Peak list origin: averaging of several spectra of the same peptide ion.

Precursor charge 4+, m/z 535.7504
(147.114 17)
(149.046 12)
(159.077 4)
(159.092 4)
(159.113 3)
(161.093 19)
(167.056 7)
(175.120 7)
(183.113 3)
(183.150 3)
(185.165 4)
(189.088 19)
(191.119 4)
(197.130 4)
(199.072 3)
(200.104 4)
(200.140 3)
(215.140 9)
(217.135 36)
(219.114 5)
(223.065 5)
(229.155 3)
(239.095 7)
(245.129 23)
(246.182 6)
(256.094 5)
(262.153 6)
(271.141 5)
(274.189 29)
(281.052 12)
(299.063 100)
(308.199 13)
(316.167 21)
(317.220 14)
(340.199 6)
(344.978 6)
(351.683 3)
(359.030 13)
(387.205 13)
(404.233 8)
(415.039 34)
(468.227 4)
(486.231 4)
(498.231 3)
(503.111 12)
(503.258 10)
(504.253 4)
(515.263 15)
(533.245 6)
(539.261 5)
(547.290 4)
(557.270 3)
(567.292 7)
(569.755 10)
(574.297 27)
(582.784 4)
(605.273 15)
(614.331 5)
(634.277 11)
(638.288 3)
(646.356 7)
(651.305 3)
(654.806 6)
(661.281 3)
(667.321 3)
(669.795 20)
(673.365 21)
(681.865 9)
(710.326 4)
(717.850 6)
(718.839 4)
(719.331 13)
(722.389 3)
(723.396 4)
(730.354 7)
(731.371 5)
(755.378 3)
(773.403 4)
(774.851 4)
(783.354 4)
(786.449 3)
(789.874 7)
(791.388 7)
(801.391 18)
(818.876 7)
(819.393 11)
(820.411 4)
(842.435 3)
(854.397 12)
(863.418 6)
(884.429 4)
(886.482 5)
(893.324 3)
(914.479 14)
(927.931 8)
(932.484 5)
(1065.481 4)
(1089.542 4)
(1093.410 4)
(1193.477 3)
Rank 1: STPFAAQVAAERC[Glutathione]ADAVK - firm
Formula: C88H142N26O32S2
Calculated mass: 2138.9725 Da
Bond coverage: 11 of 17
Protein: Small ribosomal subunit protein uS11 (rpsK, P0A7R9)
Protein positions: 58-75
Interpreted peaks:
- y1, 147.114
- y2, 246.182
- y3, 317.220
- y3²⁺, 159.113
- y9²⁺, 634.277
- y10²⁺, 669.795
- y11²⁺, 719.331
- y12²⁺, 783.354
- y13²⁺, 818.876
- y14²⁺, 854.397
- y15²⁺, 927.931
- y16³⁺, 651.305
- b2, 189.088
- b5, 504.253
- y2-NH3, 229.155
- y10-NH3²⁺, 661.281
- y11-H2O²⁺, 710.326
- y12-NH3²⁺, 774.851
- b6-H2O, 557.270
- a2, 161.093
- AAQ internal, 271.141
- PFA internal, 316.167
- PFAA internal, 387.205
- PFAAQ internal, 515.263
- PFAAQV internal, 614.331

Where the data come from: organism=Escherichia coli. The fragments were produced by HCD.